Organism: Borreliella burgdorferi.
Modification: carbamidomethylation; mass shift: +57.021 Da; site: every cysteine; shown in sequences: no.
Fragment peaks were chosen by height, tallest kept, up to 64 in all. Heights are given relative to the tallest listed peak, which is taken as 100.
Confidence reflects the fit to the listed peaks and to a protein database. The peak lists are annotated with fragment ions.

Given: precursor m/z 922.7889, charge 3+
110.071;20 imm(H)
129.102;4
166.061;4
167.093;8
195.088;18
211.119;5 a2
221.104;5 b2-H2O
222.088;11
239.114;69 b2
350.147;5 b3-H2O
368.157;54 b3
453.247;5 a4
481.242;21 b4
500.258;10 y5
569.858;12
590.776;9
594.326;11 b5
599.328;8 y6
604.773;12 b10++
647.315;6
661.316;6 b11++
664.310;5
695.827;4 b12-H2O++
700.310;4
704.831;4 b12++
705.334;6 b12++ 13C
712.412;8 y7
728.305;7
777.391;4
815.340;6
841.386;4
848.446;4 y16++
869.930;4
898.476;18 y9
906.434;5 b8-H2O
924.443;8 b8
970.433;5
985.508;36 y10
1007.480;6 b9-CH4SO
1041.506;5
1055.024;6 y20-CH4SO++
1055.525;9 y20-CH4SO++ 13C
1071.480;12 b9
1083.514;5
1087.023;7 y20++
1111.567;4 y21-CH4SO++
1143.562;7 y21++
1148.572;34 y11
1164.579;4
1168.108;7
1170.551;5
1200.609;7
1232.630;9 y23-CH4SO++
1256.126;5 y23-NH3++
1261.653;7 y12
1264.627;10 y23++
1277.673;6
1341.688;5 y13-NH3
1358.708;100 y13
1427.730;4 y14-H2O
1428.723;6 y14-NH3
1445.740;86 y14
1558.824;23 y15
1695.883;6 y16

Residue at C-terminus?
Arginine [R].

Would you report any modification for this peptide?
Yes, it has oxidation on M9.

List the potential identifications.
THEIISENM(+15.99)HLSPLYSGEIVGNGPR
Posterior probability: 99%

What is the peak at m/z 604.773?
m/z 604.773, ion b10++, the first 10 residues (THEIISENMH), charge 2+.